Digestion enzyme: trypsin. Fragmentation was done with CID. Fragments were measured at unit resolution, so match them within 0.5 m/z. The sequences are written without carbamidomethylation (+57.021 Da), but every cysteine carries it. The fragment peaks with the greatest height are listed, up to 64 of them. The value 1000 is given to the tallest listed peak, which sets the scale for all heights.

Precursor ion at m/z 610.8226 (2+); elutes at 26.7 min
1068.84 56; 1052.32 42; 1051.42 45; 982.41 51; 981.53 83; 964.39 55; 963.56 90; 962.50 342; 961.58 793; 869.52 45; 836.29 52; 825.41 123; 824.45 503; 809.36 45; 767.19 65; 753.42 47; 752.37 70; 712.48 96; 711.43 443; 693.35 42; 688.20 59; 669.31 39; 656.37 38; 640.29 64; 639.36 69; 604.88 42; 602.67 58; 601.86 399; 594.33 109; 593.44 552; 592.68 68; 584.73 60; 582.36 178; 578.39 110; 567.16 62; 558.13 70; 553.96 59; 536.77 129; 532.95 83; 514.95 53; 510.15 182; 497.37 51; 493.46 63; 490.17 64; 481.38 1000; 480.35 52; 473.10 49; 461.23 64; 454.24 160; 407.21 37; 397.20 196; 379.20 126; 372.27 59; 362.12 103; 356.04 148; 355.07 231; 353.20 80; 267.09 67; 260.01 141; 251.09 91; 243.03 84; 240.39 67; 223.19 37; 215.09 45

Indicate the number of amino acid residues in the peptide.
10 residues long.

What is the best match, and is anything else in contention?
MQHLEQTLSK[+6.0201] (0.99)

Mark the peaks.
223.19 (y2-NH3); 243.03 (b2-NH3); 260.01 (b2); 353.20 (y3); 379.20 (b3-H2O); 397.20 (b3); 454.24 (y4); 481.38 (y8++); 510.15 (b4); 582.36 (y5); 601.86 (precursor-H2O++); 639.36 (b5); 693.35 (y6-H2O); 711.43 (y6); 712.48 (y6 isotope); 824.45 (y7); 825.41 (y7 isotope); 961.58 (y8); 962.50 (y8 isotope); 981.53 (b8); 982.41 (b8 isotope); 1051.42 (b9-NH3)

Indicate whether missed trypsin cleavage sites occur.
Missed sites: 0.

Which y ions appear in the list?
y3, y4, y5, y6, y7 and y8.

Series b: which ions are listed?
b2, b3, b4, b5 and b8.

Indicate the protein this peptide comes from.
Alpha-1-antitrypsin 1-1 (Serpina1a, P07758), residues 278 to 287 (shared; other genes: 2).